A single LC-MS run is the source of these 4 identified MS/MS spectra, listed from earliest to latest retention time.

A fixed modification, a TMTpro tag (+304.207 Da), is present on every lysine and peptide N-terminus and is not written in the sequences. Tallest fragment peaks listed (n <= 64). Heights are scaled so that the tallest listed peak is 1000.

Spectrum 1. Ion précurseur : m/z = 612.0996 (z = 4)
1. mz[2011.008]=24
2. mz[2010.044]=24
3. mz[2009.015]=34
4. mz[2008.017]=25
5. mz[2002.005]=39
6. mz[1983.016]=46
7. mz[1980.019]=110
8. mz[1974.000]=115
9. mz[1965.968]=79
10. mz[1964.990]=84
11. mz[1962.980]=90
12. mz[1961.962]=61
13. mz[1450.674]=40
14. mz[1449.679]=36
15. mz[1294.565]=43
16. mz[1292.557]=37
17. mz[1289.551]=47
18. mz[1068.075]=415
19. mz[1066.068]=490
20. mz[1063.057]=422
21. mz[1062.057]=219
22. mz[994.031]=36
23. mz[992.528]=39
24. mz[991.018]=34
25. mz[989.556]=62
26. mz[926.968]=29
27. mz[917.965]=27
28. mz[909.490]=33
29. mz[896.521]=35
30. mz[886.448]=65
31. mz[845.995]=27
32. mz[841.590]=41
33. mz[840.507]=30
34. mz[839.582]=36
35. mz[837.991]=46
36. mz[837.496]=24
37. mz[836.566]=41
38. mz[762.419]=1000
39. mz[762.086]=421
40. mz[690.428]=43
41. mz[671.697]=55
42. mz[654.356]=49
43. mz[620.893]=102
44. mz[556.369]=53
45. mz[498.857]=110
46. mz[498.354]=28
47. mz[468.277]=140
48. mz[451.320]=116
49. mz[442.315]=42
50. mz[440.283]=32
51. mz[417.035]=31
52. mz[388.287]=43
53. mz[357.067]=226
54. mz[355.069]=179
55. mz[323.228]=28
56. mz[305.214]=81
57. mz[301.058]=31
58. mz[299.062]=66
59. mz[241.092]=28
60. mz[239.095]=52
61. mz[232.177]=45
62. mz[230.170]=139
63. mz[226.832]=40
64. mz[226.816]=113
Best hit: YWTMYREDLKK (probable)
Error: -0.6 ppm
Bonds covered: 9 of 10
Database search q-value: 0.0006
Neutral mass: 2444.369 Da
Assigned peaks:
1. mz[2011.008]=24 [unassigned]
2. mz[2010.044]=24 [unassigned]
3. mz[2009.015]=34 [unassigned]
4. mz[2008.017]=25 [unassigned]
5. mz[2002.005]=39 [unassigned]
6. mz[1983.016]=46 [unassigned]
7. mz[1980.019]=110 [unassigned]
8. mz[1974.000]=115 [unassigned]
9. mz[1965.968]=79 [unassigned]
10. mz[1964.990]=84 [unassigned]
11. mz[1962.980]=90 [unassigned]
12. mz[1961.962]=61 [unassigned]
13. mz[1450.674]=40 [b8+i]
14. mz[1449.679]=36 [b8]
15. mz[1294.565]=43 [unassigned]
16. mz[1292.557]=37 [unassigned]
17. mz[1289.551]=47 [unassigned]
18. mz[1068.075]=415 [unassigned]
19. mz[1066.068]=490 [unassigned]
20. mz[1063.057]=422 [unassigned]
21. mz[1062.057]=219 [unassigned]
22. mz[994.031]=36 [unassigned]
23. mz[992.528]=39 [unassigned]
24. mz[991.018]=34 [unassigned]
25. mz[989.556]=62 [y10²⁺]
26. mz[926.968]=29 [unassigned]
27. mz[917.965]=27 [unassigned]
28. mz[909.490]=33 [unassigned]
29. mz[896.521]=35 [y9²⁺]
30. mz[886.448]=65 [b4]
31. mz[845.995]=27 [y8²⁺]
32. mz[841.590]=41 [unassigned]
33. mz[840.507]=30 [unassigned]
34. mz[839.582]=36 [unassigned]
35. mz[837.991]=46 [unassigned]
36. mz[837.496]=24 [unassigned]
37. mz[836.566]=41 [unassigned]
38. mz[762.419]=1000 [unassigned]
39. mz[762.086]=421 [unassigned]
40. mz[690.428]=43 [y6-NH3²⁺]
41. mz[671.697]=55 [unassigned]
42. mz[654.356]=49 [b2]
43. mz[620.893]=102 [y5²⁺]
44. mz[556.369]=53 [y4²⁺]
45. mz[498.857]=110 [y3²⁺]
46. mz[498.354]=28 [unassigned]
47. mz[468.277]=140 [b1]
48. mz[451.320]=116 [y1]
49. mz[442.315]=42 [y2²⁺]
50. mz[440.283]=32 [a1]
51. mz[417.035]=31 [unassigned]
52. mz[388.287]=43 [unassigned]
53. mz[357.067]=226 [unassigned]
54. mz[355.069]=179 [unassigned]
55. mz[323.228]=28 [unassigned]
56. mz[305.214]=81 [tag ion]
57. mz[301.058]=31 [unassigned]
58. mz[299.062]=66 [unassigned]
59. mz[241.092]=28 [unassigned]
60. mz[239.095]=52 [unassigned]
61. mz[232.177]=45 [unassigned]
62. mz[230.170]=139 [unassigned]
63. mz[226.832]=40 [unassigned]
64. mz[226.816]=113 [unassigned]

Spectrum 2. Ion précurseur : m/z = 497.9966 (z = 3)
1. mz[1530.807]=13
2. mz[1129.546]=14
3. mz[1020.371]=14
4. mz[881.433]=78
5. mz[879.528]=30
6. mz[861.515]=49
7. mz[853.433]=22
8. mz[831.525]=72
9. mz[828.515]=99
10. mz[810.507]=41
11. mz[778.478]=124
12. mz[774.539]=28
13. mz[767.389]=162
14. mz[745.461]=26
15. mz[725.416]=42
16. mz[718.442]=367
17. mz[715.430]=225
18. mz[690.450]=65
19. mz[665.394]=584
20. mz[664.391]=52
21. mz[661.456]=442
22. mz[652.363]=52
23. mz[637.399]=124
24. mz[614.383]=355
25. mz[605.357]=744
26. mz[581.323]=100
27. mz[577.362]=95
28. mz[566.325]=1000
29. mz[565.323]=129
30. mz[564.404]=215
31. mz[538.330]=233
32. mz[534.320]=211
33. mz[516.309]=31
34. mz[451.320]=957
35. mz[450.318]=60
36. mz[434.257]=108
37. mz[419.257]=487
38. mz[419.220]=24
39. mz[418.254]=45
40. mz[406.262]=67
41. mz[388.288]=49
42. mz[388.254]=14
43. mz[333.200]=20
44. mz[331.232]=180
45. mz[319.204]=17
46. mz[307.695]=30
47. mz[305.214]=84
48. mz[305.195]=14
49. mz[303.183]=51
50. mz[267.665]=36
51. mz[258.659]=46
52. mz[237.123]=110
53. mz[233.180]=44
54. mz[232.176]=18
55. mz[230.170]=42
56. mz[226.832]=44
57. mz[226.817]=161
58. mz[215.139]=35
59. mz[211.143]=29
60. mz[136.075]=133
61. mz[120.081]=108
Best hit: TQAILPLK (secure)
Error: -0.1 ppm
Bonds covered: 7 of 7
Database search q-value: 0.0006
Neutral mass: 1490.968 Da
Assigned peaks:
1. mz[1530.807]=13 [unassigned]
2. mz[1129.546]=14 [unassigned]
3. mz[1020.371]=14 [unassigned]
4. mz[881.433]=78 [unassigned]
5. mz[879.528]=30 [unassigned]
6. mz[861.515]=49 [unassigned]
7. mz[853.433]=22 [unassigned]
8. mz[831.525]=72 [b5]
9. mz[828.515]=99 [unassigned]
10. mz[810.507]=41 [unassigned]
11. mz[778.478]=124 [unassigned]
12. mz[774.539]=28 [y4]
13. mz[767.389]=162 [unassigned]
14. mz[745.461]=26 [unassigned]
15. mz[725.416]=42 [unassigned]
16. mz[718.442]=367 [b4]
17. mz[715.430]=225 [unassigned]
18. mz[690.450]=65 [a4]
19. mz[665.394]=584 [unassigned]
20. mz[664.391]=52 [unassigned]
21. mz[661.456]=442 [y3]
22. mz[652.363]=52 [unassigned]
23. mz[637.399]=124 [unassigned]
24. mz[614.383]=355 [unassigned]
25. mz[605.357]=744 [b3]
26. mz[581.323]=100 [unassigned]
27. mz[577.362]=95 [a3]
28. mz[566.325]=1000 [unassigned]
29. mz[565.323]=129 [unassigned]
30. mz[564.404]=215 [y2]
31. mz[538.330]=233 [unassigned]
32. mz[534.320]=211 [b2]
33. mz[516.309]=31 [b2-H2O]
34. mz[451.320]=957 [y1]
35. mz[450.318]=60 [unassigned]
36. mz[434.257]=108 [unassigned]
37. mz[419.257]=487 [unassigned]
38. mz[419.220]=24 [unassigned]
39. mz[418.254]=45 [unassigned]
40. mz[406.262]=67 [b1]
41. mz[388.288]=49 [unassigned]
42. mz[388.254]=14 [unassigned]
43. mz[333.200]=20 [unassigned]
44. mz[331.232]=180 [y3²⁺]
45. mz[319.204]=17 [unassigned]
46. mz[307.695]=30 [unassigned]
47. mz[305.214]=84 [tag ion]
48. mz[305.195]=14 [unassigned]
49. mz[303.183]=51 [unassigned]
50. mz[267.665]=36 [unassigned]
51. mz[258.659]=46 [unassigned]
52. mz[237.123]=110 [unassigned]
53. mz[233.180]=44 [unassigned]
54. mz[232.176]=18 [unassigned]
55. mz[230.170]=42 [unassigned]
56. mz[226.832]=44 [unassigned]
57. mz[226.817]=161 [unassigned]
58. mz[215.139]=35 [unassigned]
59. mz[211.143]=29 [unassigned]
60. mz[136.075]=133 [unassigned]
61. mz[120.081]=108 [unassigned]
Further peaks fit a co-eluting peptide: NFVLTYK, 3+, precursor 498.31. Ions: 566.33 is b2, 614.38 is y2, 665.39 is b3, 715.43 is y3, 778.48 is b4, 828.52 is y4, 879.53 is b5

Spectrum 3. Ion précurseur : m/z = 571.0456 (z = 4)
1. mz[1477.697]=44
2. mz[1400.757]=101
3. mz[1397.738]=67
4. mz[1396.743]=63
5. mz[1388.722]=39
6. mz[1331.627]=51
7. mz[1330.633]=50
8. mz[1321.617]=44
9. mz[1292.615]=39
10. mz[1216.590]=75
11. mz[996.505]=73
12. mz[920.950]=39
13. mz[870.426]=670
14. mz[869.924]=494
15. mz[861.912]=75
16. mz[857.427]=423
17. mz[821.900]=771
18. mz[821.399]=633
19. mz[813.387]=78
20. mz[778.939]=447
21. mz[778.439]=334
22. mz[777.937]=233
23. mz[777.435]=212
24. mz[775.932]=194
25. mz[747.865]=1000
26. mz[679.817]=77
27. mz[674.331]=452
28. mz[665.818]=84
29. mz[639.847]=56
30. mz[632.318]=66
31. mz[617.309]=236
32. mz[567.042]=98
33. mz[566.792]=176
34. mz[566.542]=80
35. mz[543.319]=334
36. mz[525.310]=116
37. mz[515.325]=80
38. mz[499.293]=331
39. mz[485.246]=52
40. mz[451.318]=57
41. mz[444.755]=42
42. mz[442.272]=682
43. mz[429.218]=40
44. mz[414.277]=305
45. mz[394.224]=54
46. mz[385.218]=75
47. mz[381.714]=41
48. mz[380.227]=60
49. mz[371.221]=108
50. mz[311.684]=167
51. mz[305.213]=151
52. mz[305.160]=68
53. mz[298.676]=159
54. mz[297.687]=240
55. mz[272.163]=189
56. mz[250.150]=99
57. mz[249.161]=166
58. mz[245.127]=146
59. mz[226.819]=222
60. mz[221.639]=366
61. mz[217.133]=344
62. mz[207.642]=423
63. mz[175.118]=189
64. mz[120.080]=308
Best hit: HTPFFNGYRPQFYFR (secure)
Error: -0.9 ppm
Bonds covered: 10 of 14
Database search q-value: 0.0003
Neutral mass: 2280.153 Da
Assigned peaks:
1. mz[1477.697]=44 [y11-NH3]
2. mz[1400.757]=101 [unassigned]
3. mz[1397.738]=67 [unassigned]
4. mz[1396.743]=63 [unassigned]
5. mz[1388.722]=39 [unassigned]
6. mz[1331.627]=51 [y10-NH3+i]
7. mz[1330.633]=50 [y10-NH3]
8. mz[1321.617]=44 [unassigned]
9. mz[1292.615]=39 [unassigned]
10. mz[1216.590]=75 [y9-NH3]
11. mz[996.505]=73 [y7-NH3]
12. mz[920.950]=39 [unassigned]
13. mz[870.426]=670 [y13²⁺+i]
14. mz[869.924]=494 [y13²⁺]
15. mz[861.912]=75 [unassigned]
16. mz[857.427]=423 [y6]
17. mz[821.900]=771 [y12²⁺+i]
18. mz[821.399]=633 [y12²⁺]
19. mz[813.387]=78 [unassigned]
20. mz[778.939]=447 [unassigned]
21. mz[778.439]=334 [unassigned]
22. mz[777.937]=233 [unassigned]
23. mz[777.435]=212 [unassigned]
24. mz[775.932]=194 [unassigned]
25. mz[747.865]=1000 [y11²⁺]
26. mz[679.817]=77 [unassigned]
27. mz[674.331]=452 [y10²⁺]
28. mz[665.818]=84 [y10-NH3²⁺]
29. mz[639.847]=56 [unassigned]
30. mz[632.318]=66 [y4]
31. mz[617.309]=236 [y9²⁺]
32. mz[567.042]=98 [p-NH3⁴⁺+i]
33. mz[566.792]=176 [p-NH3⁴⁺]
34. mz[566.542]=80 [p-H2O⁴⁺]
35. mz[543.319]=334 [b2]
36. mz[525.310]=116 [b2-H2O]
37. mz[515.325]=80 [a2]
38. mz[499.293]=331 [unassigned]
39. mz[485.246]=52 [y3]
40. mz[451.318]=57 [unassigned]
41. mz[444.755]=42 [unassigned]
42. mz[442.272]=682 [b1]
43. mz[429.218]=40 [y6²⁺]
44. mz[414.277]=305 [a1]
45. mz[394.224]=54 [b4²⁺]
46. mz[385.218]=75 [b4-H2O²⁺]
47. mz[381.714]=41 [unassigned]
48. mz[380.227]=60 [unassigned]
49. mz[371.221]=108 [unassigned]
50. mz[311.684]=167 [b3-H2O²⁺]
51. mz[305.213]=151 [tag ion]
52. mz[305.160]=68 [y2-NH3]
53. mz[298.676]=159 [unassigned]
54. mz[297.687]=240 [unassigned]
55. mz[272.163]=189 [b2²⁺]
56. mz[250.150]=99 [unassigned]
57. mz[249.161]=166 [unassigned]
58. mz[245.127]=146 [int PF]
59. mz[226.819]=222 [unassigned]
60. mz[221.639]=366 [b1²⁺]
61. mz[217.133]=344 [int PF-CO]
62. mz[207.642]=423 [unassigned]
63. mz[175.118]=189 [y1]
64. mz[120.080]=308 [Imm-F]

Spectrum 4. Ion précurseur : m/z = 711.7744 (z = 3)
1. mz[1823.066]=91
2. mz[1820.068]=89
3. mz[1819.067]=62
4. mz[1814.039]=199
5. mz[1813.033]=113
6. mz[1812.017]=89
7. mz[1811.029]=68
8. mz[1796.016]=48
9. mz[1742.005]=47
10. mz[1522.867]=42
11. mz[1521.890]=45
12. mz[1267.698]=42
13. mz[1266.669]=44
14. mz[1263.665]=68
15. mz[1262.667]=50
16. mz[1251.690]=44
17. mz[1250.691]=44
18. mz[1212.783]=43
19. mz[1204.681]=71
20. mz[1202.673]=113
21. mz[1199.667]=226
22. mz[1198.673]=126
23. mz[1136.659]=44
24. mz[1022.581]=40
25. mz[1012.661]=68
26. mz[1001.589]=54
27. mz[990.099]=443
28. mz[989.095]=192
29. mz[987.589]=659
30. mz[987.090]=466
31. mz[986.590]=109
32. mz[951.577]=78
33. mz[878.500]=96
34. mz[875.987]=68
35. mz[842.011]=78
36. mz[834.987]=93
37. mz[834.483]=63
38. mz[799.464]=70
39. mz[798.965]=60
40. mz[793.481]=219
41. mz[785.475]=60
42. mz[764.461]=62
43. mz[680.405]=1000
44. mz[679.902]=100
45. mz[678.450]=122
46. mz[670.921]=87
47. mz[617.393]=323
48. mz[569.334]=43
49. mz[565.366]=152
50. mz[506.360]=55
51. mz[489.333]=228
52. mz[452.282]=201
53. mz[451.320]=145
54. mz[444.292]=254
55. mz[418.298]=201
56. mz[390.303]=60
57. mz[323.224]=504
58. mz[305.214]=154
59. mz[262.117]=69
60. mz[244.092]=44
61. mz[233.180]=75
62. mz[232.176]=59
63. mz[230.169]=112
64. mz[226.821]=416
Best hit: FLLDQTVEKK (probable)
Error: -0.6 ppm
Bonds covered: 9 of 9
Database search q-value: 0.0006
Neutral mass: 2132.301 Da
Assigned peaks:
1. mz[1823.066]=91 [unassigned]
2. mz[1820.068]=89 [unassigned]
3. mz[1819.067]=62 [unassigned]
4. mz[1814.039]=199 [unassigned]
5. mz[1813.033]=113 [unassigned]
6. mz[1812.017]=89 [unassigned]
7. mz[1811.029]=68 [unassigned]
8. mz[1796.016]=48 [unassigned]
9. mz[1742.005]=47 [unassigned]
10. mz[1522.867]=42 [unassigned]
11. mz[1521.890]=45 [unassigned]
12. mz[1267.698]=42 [unassigned]
13. mz[1266.669]=44 [unassigned]
14. mz[1263.665]=68 [unassigned]
15. mz[1262.667]=50 [unassigned]
16. mz[1251.690]=44 [b8+i]
17. mz[1250.691]=44 [b8]
18. mz[1212.783]=43 [y5]
19. mz[1204.681]=71 [unassigned]
20. mz[1202.673]=113 [unassigned]
21. mz[1199.667]=226 [unassigned]
22. mz[1198.673]=126 [unassigned]
23. mz[1136.659]=44 [unassigned]
24. mz[1022.581]=40 [b6]
25. mz[1012.661]=68 [y3]
26. mz[1001.589]=54 [unassigned]
27. mz[990.099]=443 [unassigned]
28. mz[989.095]=192 [unassigned]
29. mz[987.589]=659 [unassigned]
30. mz[987.090]=466 [unassigned]
31. mz[986.590]=109 [unassigned]
32. mz[951.577]=78 [unassigned]
33. mz[878.500]=96 [unassigned]
34. mz[875.987]=68 [unassigned]
35. mz[842.011]=78 [unassigned]
36. mz[834.987]=93 [unassigned]
37. mz[834.483]=63 [unassigned]
38. mz[799.464]=70 [unassigned]
39. mz[798.965]=60 [unassigned]
40. mz[793.481]=219 [b4]
41. mz[785.475]=60 [unassigned]
42. mz[764.461]=62 [unassigned]
43. mz[680.405]=1000 [unassigned]
44. mz[679.902]=100 [unassigned]
45. mz[678.450]=122 [b3]
46. mz[670.921]=87 [y6²⁺]
47. mz[617.393]=323 [unassigned]
48. mz[569.334]=43 [unassigned]
49. mz[565.366]=152 [b2]
50. mz[506.360]=55 [unassigned]
51. mz[489.333]=228 [unassigned]
52. mz[452.282]=201 [b1]
53. mz[451.320]=145 [y1]
54. mz[444.292]=254 [unassigned]
55. mz[418.298]=201 [unassigned]
56. mz[390.303]=60 [unassigned]
57. mz[323.224]=504 [unassigned]
58. mz[305.214]=154 [tag ion]
59. mz[262.117]=69 [unassigned]
60. mz[244.092]=44 [unassigned]
61. mz[233.180]=75 [unassigned]
62. mz[232.176]=59 [unassigned]
63. mz[230.169]=112 [unassigned]
64. mz[226.821]=416 [unassigned]

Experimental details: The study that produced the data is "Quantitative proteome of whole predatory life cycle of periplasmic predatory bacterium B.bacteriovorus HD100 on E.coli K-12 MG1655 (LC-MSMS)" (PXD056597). organism=Bdellovibrio bacteriovorus HD100. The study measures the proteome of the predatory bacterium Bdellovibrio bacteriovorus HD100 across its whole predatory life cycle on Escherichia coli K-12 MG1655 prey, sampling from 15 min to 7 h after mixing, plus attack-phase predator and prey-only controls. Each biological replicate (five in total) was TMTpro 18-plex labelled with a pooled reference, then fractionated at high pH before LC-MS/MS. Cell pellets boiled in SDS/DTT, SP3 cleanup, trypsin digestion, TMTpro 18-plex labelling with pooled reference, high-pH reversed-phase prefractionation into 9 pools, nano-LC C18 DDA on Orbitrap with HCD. The sample: strain: HD100 and K-12 MG1655; material: cell pellet; genotype: wild type; medium: Ca/HEPES buffer. The proteins were cleaved with trypsin. Analysis was carried out on Orbitrap Fusion Lumos.